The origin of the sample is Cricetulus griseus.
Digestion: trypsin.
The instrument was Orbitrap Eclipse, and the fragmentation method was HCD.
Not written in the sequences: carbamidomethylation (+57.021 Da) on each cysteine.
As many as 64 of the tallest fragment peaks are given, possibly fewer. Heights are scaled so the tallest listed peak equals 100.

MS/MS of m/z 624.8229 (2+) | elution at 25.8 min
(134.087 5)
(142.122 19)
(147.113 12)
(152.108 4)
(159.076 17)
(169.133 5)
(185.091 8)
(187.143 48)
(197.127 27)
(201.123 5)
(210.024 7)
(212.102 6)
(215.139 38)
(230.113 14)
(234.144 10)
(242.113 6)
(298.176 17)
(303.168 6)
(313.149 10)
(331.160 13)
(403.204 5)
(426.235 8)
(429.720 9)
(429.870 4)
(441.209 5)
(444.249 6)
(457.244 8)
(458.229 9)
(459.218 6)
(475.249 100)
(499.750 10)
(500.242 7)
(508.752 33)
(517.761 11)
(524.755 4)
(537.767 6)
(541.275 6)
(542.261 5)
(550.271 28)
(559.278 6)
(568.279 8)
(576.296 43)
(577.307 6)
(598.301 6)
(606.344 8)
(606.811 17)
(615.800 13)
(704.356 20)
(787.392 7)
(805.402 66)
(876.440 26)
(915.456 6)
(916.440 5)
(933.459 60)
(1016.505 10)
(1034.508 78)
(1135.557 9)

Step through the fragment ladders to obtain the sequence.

The neutral mass calculated from the precursor m/z 624.8229 and charge 2+ is 1247.631 Da.

With water plus a proton (19.018) as the starting point, the y ladder from the C-terminus reads:
y1 147.113: +128.095 = K
y2 234.144: +87.031 = S
y? 475.249: +241.105 = a gap that this step does not resolve
y? 576.296: +101.047 = T
y? 704.356: +128.060 = Q
y? 805.402: +101.046 = T
y? 876.440: +71.038 = A
y? 933.459: +57.019 = G
y? 1034.508: +101.049 = T
y? 1135.557: +101.049 = T
End of the y ladder to MH+: 113.08 = L/I

Start at 1.007 (a proton) and follow the b series from the N-terminus:
b2 215.139: +214.132 = maybe L/I + T; order not shown
b? 444.249: +229.110 = maybe Q + T; order not shown

That gives LTTGATQT<241.105>SK; these steps do not settle the rest. L = Leu or Ile.

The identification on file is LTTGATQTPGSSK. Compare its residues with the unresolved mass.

PGS weighs 241.106, for the gap of 241.105.
Its calculated mass is 1247.636 Da, and the precursor gives 1247.631.

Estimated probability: 99%
Peak labels: 147.113 = y1; 159.076 = internal TG; 187.143 = a2; 197.127 = b2-H2O; 212.102 = internal TQ-H2O; 215.139 = b2; 230.113 = internal TQ; 234.144 = y2; 242.113 = internal PGS; 298.176 = b3-H2O; 303.168 = y3-H2O; 313.149 = internal TQT-H2O; 331.160 = internal TQT; 403.204 = y8++; 426.235 = b5-H2O; 429.720 = y9-H2O++; 444.249 = b5; 457.244 = y5-H2O; 458.229 = y5-NH3; 475.249 = y5; 508.752 = y11-H2O++; 517.761 = y11++; 568.279 = y12++; 576.296 = y6; 704.356 = y7; 787.392 = y8-H2O; 805.402 = y8; 876.440 = y9; 915.456 = y10-H2O; 916.440 = y10-NH3; 933.459 = y10; 1016.505 = y11-H2O; 1034.508 = y11; 1135.557 = y12